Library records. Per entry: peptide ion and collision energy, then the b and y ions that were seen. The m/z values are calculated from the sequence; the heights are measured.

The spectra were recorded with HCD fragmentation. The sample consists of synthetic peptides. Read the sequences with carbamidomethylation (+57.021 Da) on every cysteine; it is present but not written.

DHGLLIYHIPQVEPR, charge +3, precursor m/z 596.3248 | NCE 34
m/z 175.119 I 13 y1+
m/z 212.103 I 1 b4++
m/z 253.093 I 23 b2+
m/z 272.172 I 26 y2+
m/z 310.115 I 9 b3+
m/z 325.187 I 3 b6++
m/z 363.201 I 15 y6++
m/z 401.214 I 1 y3+
m/z 419.743 I 1 y7++
m/z 423.199 I 9 b4+
m/z 475.248 I 18 b8++
m/z 488.272 I 1 y8++
m/z 500.283 I 7 y4+
m/z 536.283 I 12 b5+
m/z 628.341 I 6 y5+
m/z 649.367 I 21 b6+
m/z 725.394 I 100 y6+
m/z 767.941 I 2 y13++
m/z 812.430 I 33 b7+
m/z 838.478 I 10 y7+
m/z 949.489 I 7 b8+
m/z 975.537 I 7 y8+
m/z 1138.600 I 3 y9+

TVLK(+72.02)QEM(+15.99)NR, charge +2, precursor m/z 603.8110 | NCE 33
m/z 175.119 I 11 y1+
m/z 201.123 I 77 b2+
m/z 289.162 I 8 y2+
m/z 314.207 I 33 b3+
m/z 436.197 I 12 y3+
m/z 447.211 I 25 y6++
m/z 459.734 I 1 b7++
m/z 503.753 I 20 y7++
m/z 514.324 I 3 b4+
m/z 553.287 I 1 y8++
m/z 565.240 I 32 y4+
m/z 693.298 I 100 y5+
m/z 893.415 I 71 y6+
m/z 918.460 I 1 b7+
m/z 1006.499 I 85 y7+
m/z 1105.567 I 2 y8+

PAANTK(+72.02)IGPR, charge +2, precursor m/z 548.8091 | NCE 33
m/z 169.097 I 47 b2+
m/z 175.119 I 5 y1+
m/z 240.134 I 18 b3+
m/z 272.172 I 7 y2+
m/z 321.700 I 1 y5++
m/z 329.193 I 25 y3+
m/z 354.177 I 7 b4+
m/z 372.224 I 1 y6++
m/z 429.246 I 1 y7++
m/z 442.277 I 18 y4+
m/z 455.225 I 2 b5+
m/z 464.764 I 1 y8++
m/z 500.283 I 1 y9++
m/z 642.393 I 16 y5+
m/z 655.341 I 3 b6+
m/z 743.441 I 23 y6+
m/z 768.425 I 2 b7+
m/z 825.446 I 1 b8+
m/z 857.484 I 41 y7+
m/z 928.521 I 100 y8+
m/z 999.558 I 76 y9+

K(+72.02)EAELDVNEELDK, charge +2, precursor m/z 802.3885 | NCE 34
m/z 147.113 I 48 y1+
m/z 262.140 I 29 y2+
m/z 330.166 I 86 b2+
m/z 375.224 I 17 y3+
m/z 401.203 I 69 b3+
m/z 504.266 I 24 y4+
m/z 530.246 I 22 b4+
m/z 633.309 I 14 y5+
m/z 747.352 I 30 y6+
m/z 846.420 I 30 y7+
m/z 961.447 I 57 y8+
m/z 1074.531 I 57 y9+
m/z 1203.574 I 22 y10+
m/z 1274.611 I 100 y11+
m/z 1403.654 I 15 y12+

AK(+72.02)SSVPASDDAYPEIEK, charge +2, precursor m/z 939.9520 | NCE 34
m/z 147.113 I 15 y1+
m/z 272.160 I 85 b2+
m/z 359.193 I 23 b3+
m/z 389.239 I 13 y3+
m/z 540.248 I 12 y9++
m/z 615.335 I 100 y5+
m/z 778.398 I 18 y6+
m/z 849.435 I 15 y7+
m/z 964.462 I 10 y8+
m/z 1334.611 I 85 y12+

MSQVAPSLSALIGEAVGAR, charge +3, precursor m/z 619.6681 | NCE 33
m/z 175.119 I 8 y1+
m/z 219.080 I 2 b2+
m/z 246.156 I 3 y2+
m/z 303.178 I 12 y3+
m/z 347.138 I 8 b3+
m/z 386.719 I 1 y8++
m/z 402.246 I 10 y4+
m/z 446.207 I 7 b4+
m/z 473.283 I 17 y5+
m/z 517.244 I 14 b5+
m/z 602.326 I 16 y6+
m/z 614.297 I 1 b6+
m/z 659.347 I 100 y7+
m/z 701.329 I 3 b7+
m/z 772.431 I 44 y8+
m/z 814.413 I 4 b8+
m/z 885.515 I 13 y9+
m/z 901.445 I 2 b9+
m/z 956.552 I 4 y10+
m/z 972.482 I 8 b10+
m/z 1043.584 I 6 y11+
m/z 1085.566 I 3 b11+
m/z 1156.668 I 1 y12+
m/z 1243.700 I 1 y13+
m/z 1340.753 I 1 y14+